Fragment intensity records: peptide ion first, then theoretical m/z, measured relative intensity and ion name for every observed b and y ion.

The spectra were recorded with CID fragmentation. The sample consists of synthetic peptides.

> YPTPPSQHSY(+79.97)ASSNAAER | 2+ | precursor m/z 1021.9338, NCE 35
362.171|1 <b3>
446.236|1 <y4>
560.279|2 <y5>
647.311|2 <y6>
734.343|4 <y7>
744.299|5 <y13²⁺>
771.367|4 <b7>
792.826|26 <y14²⁺>
805.380|4 <y8>
841.352|100 <y15²⁺>
870.357|2 <b16²⁺>
891.876|34 <y16²⁺>
908.426|3 <b8>
940.402|2 <y17²⁺>
995.458|4 <b9>
1048.410|3 <y9>
1135.442|7 <y10>
1238.488|1 <b10>
1272.500|9 <y11>
1309.525|1 <b11>
1487.591|3 <y13>
1584.644|4 <y14>
1681.697|2 <y15>
1782.744|2 <y16>
1868.749|2 <b17>

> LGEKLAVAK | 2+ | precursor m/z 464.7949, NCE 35
147.113|12 <y1>
171.113|9 <b2>
218.150|20 <y2>
300.155|9 <b3>
306.689|2 <b6²⁺>
315.221|7 <y6²⁺>
317.218|10 <y3>
356.224|1 <b7²⁺>
379.742|10 <y7²⁺>
388.255|20 <y4>
391.742|3 <b8²⁺>
408.253|100 <y8²⁺>
428.250|9 <b4>
501.340|39 <y5>
541.334|12 <b5>
612.372|16 <b6>
629.434|32 <y6>
711.440|40 <b7>
758.477|16 <y7>
782.477|47 <b8>
815.499|24 <y8>

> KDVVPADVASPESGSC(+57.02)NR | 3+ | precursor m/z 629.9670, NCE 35
244.129|4 <b2>
289.162|2 <y2>
340.643|4 <y6²⁺>
343.198|3 <b3>
412.729|12 <b8²⁺>
442.266|55 <b4>
448.248|30 <b9²⁺>
449.193|5 <y3>
453.690|100 <y8²⁺>
491.764|44 <b10²⁺>
497.206|48 <y9²⁺>
532.725|7 <y10²⁺>
536.225|12 <y4>
539.319|2 <b5>
540.290|4 <b11²⁺>
582.259|5 <y11²⁺>
593.246|24 <y5>
604.812|15 <b12²⁺>
610.356|4 <b6>
639.773|3 <y12²⁺>
648.328|12 <b13²⁺>
676.838|8 <b14²⁺>
680.278|20 <y6>
720.354|8 <b15²⁺>
723.818|53 <y14²⁺>
725.383|22 <b7>
773.352|2 <y15²⁺>
800.370|5 <b16²⁺>
809.321|8 <y7>
824.451|17 <b8>
857.391|3 <b17²⁺>
880.399|2 <y17²⁺>
895.488|25 <b9>
906.373|58 <y8>
982.520|55 <b10>
993.405|17 <y9>
1064.443|5 <y10>
1208.616|2 <b12>

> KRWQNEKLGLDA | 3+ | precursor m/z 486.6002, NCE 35
205.082|43 <y2>
285.203|6 <b2>
300.174|3 <b4²⁺>
318.166|3 <y3>
357.196|6 <b5²⁺>
421.717|11 <b6²⁺>
430.230|6 <y8²⁺>
471.283|34 <b3>
542.307|14 <b8²⁺>
570.817|17 <b9²⁺>
587.299|9 <y10²⁺>
599.341|11 <b4>
616.366|26 <y6>
627.359|100 <b10²⁺>
665.349|29 <y11²⁺>
684.873|77 <b11²⁺>
745.409|11 <y7>
842.427|11 <b6>
859.452|11 <y8>
970.522|3 <b7>

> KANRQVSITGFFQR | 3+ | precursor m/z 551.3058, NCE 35
175.119|3 <y1>
299.161|4 <y4²⁺>
303.178|4 <y2>
349.209|12 <b6²⁺>
378.195|5 <y6²⁺>
392.725|19 <b7²⁺>
434.737|4 <y7²⁺>
449.267|29 <b8²⁺>
450.246|33 <y3>
470.283|5 <b4>
478.253|4 <y8²⁺>
499.791|23 <b9²⁺>
527.788|11 <y9²⁺>
528.301|9 <b10²⁺>
597.314|21 <y4>
598.342|9 <b5>
601.836|7 <b11²⁺>
654.336|71 <y5>
669.867|3 <y11²⁺>
675.370|5 <b12²⁺>
697.410|8 <b6>
726.889|30 <y12²⁺>
739.399|9 <b13²⁺>
755.383|76 <y6>
762.408|100 <y13²⁺>
784.442|5 <b7>
868.468|14 <y7>
897.526|8 <b8>
955.500|13 <y8>
1055.596|1 <b10>

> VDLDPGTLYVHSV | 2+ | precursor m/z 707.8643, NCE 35
215.103|4 <b2>
328.187|4 <b3>
342.177|5 <y3>
441.246|4 <y4>
443.214|36 <b4>
486.761|26 <y9²⁺>
540.266|3 <b5>
544.275|5 <y10²⁺>
597.288|3 <b6>
600.817|7 <y11²⁺>
604.309|23 <y5>
605.809|7 <b11²⁺>
649.325|6 <b12²⁺>
658.330|6 <y12²⁺>
698.336|19 <b7>
717.393|7 <y6>
811.420|16 <b8>
818.441|3 <y7>
875.462|6 <y8>
972.515|100 <y9>
974.483|6 <b9>
1073.551|5 <b10>
1087.542|11 <y10>
1200.626|4 <y11>
1210.610|1 <b11>

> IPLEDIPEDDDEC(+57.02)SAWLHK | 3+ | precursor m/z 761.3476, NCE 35
284.172|7 <y2>
324.228|4 <b3>
371.206|2 <y6²⁺>
397.256|11 <y3>
451.221|5 <y7²⁺>
453.271|5 <b4>
515.742|9 <y8²⁺>
568.298|32 <b5>
573.256|14 <y9²⁺>
583.335|16 <y4>
630.769|11 <y10²⁺>
654.372|16 <y5>
681.382|49 <b6>
688.283|12 <y11²⁺>
741.404|19 <y6>
752.804|21 <y12²⁺>
801.330|100 <y13²⁺>
857.872|33 <y14²⁺>
901.435|18 <y7>
907.477|7 <b8>
915.386|25 <y15²⁺>
979.907|39 <y16²⁺>
1022.504|9 <b9>
1030.477|5 <y8>
1036.449|49 <y17²⁺>
1068.465|16 <b18²⁺>
1084.976|18 <y18²⁺>
1137.531|9 <b10>
1145.504|4 <y9>
1252.558|9 <b11>
1260.531|4 <y10>
1375.558|4 <y11>
1381.601|5 <b12>
1601.654|4 <y13>
1699.700|4 <b15>

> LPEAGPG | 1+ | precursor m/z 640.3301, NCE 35
211.144|13 <b2>
230.114|8 <y3>
301.151|5 <y4>
340.187|32 <b3>
411.224|38 <b4>
430.193|4 <y5>
468.245|100 <b5>
527.246|41 <y6>
565.298|6 <b6>

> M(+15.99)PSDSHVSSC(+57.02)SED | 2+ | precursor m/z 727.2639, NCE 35
245.095|14 <b2>
263.087|3 <y2>
332.127|7 <b3>
336.126|4 <b6²⁺>
350.119|20 <y3>
429.177|4 <b8²⁺>
447.154|11 <b4>
460.674|7 <y8²⁺>
504.190|1 <y9²⁺>
510.150|15 <y4>
534.186|10 <b5>
552.708|8 <b10²⁺>
561.704|3 <y10²⁺>
596.224|30 <b11²⁺>
597.182|34 <y5>
605.220|6 <y11²⁺>
653.746|25 <y12²⁺>
660.745|100 <b12²⁺>
671.245|14 <b6>
684.214|32 <y6>
770.314|45 <b7>
783.283|11 <y7>
857.346|32 <b8>
920.341|1 <y8>
944.378|15 <b9>
1007.373|17 <y9>
1104.408|27 <b10>
1122.400|10 <y10>
1191.441|23 <b11>
1209.432|17 <y11>
1306.485|6 <y12>

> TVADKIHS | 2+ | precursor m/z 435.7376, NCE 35
201.123|36 <b2>
243.109|3 <y2>
272.160|4 <b3>
335.680|25 <y6²⁺>
356.193|3 <y3>
383.216|25 <b7²⁺>
385.214|8 <y7²⁺>
387.187|20 <b4>
484.288|6 <y4>
515.282|2 <b5>
599.315|8 <y5>
628.366|3 <b6>
670.352|100 <y6>